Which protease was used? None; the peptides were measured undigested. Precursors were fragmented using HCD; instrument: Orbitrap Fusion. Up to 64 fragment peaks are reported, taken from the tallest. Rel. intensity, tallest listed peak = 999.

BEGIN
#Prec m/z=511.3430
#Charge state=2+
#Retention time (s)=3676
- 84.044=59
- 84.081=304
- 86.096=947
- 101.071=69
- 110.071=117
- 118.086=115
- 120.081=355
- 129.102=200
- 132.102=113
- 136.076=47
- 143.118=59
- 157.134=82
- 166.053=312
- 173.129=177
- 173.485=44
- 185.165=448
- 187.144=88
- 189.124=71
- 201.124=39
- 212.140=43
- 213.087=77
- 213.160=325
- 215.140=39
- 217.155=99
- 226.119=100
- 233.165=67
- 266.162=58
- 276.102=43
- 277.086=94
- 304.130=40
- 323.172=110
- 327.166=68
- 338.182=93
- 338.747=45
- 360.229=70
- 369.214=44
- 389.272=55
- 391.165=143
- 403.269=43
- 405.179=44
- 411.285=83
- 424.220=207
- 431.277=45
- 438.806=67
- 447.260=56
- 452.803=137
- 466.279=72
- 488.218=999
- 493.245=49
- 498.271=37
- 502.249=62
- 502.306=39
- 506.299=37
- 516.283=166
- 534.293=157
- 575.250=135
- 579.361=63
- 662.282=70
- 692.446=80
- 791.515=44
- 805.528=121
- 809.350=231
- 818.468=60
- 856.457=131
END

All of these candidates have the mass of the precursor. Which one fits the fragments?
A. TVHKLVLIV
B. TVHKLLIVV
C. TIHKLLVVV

Option: B; peptide: TVHKLLIVV.

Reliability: 0.99
Fragment ions: 84.081 [Imm-K-NH3]; 86.096 [Imm-L/I]; 110.071 [Imm-H]; 118.086 [y1]; 173.129 [a2]; 201.124 [b2]; 217.155 [y2]; 338.182 [b3]; 403.269 [b7++]; 411.285 [y7++]; 452.803 [b8++]; 466.279 [b4]; 579.361 [b5]; 692.446 [b6]; 805.528 [b7]
Likely also present: VLFSSPPQM(+15.99), charge 2, m/z 511.26; its peaks: 166.053 [y1]; 213.160 [b2]; 360.229 [b3]; 391.165 [y3]; 447.260 [b4]; 488.218 [y4]; 534.293 [b5]; 575.250 [y5]; 662.282 [y6]; 809.350 [y7]; 856.457 [b8]